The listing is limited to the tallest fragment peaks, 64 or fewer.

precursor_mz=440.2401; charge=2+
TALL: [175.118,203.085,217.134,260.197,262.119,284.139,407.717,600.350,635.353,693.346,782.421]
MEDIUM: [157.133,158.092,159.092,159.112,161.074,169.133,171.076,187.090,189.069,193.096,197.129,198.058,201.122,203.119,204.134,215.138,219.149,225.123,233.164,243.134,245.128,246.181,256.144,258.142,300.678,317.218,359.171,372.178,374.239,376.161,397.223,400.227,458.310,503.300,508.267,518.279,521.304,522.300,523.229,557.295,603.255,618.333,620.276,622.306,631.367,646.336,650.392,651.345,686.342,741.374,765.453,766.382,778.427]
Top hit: PFNFNIK (95%)
Mods: none | Formula: C43H62N10O10 | Monoisotopic mass: 878.4650 Da | Precursor error: +0.7 ppm | Bonds covered: 5 of 6 | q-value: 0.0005 | Source protein: Reverse gyrase 2 (rgy2, O67226) | Location: 730-736 | Taxon: Aquifex aeolicus | Measured neutral mass: 878.466 Da | Residues whose order the peaks leave open: I6-K7
Labelled peaks: 260.197: y2 +IK | 374.239: y3 +N | 521.304: y4 +F | 635.353: y5 +N | 782.421: y6 +F | 245.128: b2 +PF | 359.171: b3 +N | 620.276: b5 +FN | 503.300: y4-18 | 603.255: b5-17 | 217.134: a2 | 376.161: internal NFN | 523.229: internal FNFN

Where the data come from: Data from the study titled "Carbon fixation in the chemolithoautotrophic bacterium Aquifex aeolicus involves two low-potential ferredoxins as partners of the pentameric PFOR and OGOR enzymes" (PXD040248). The sample was obtained from Aquifex aeolicus. Sample details: strain: VF5; material: cells; medium: SME mineral medium with thiosulfate under H2/CO2; time: late exponential phase; extract: total protein extract (5% SDS), S-Trap digestion. Proteins were cut into peptides with trypsin. Note that the data were acquired on Q Exactive with HCD fragmentation.